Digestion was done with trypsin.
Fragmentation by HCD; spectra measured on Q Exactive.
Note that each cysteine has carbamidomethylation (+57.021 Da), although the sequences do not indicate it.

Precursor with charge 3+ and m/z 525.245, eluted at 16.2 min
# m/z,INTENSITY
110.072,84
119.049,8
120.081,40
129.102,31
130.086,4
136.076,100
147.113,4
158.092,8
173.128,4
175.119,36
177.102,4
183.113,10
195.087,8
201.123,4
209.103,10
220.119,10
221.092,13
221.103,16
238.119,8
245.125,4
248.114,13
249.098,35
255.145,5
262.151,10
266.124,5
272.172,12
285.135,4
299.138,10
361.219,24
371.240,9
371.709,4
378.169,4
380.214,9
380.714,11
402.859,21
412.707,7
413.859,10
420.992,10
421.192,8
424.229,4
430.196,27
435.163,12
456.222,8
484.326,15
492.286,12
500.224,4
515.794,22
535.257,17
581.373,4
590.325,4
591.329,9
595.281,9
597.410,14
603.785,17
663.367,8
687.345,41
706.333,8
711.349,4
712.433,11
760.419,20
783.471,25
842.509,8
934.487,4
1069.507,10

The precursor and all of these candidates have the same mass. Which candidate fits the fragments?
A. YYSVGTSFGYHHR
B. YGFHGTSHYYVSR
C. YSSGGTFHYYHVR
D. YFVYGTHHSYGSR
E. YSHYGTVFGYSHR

B (YGFHGTSHYYVSR). How many b and y ions match? 1 for A, 10 for B, 1 for C, 4 for D and 1 for E.

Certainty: 0.99
Fragment matches:
mz,ion
136.076,Y immonium
110.072,H immonium
687.345,y5
120.081,F immonium
175.119,y1
361.219,y3
402.859,y10+++
603.785,y10++
535.257,y9++
221.092,b2
1069.507,y9
262.151,y2
158.092,y1-NH3
456.222,y7++
195.087,HG internal
412.707,y6++
285.135,FH internal
245.125,y2-NH3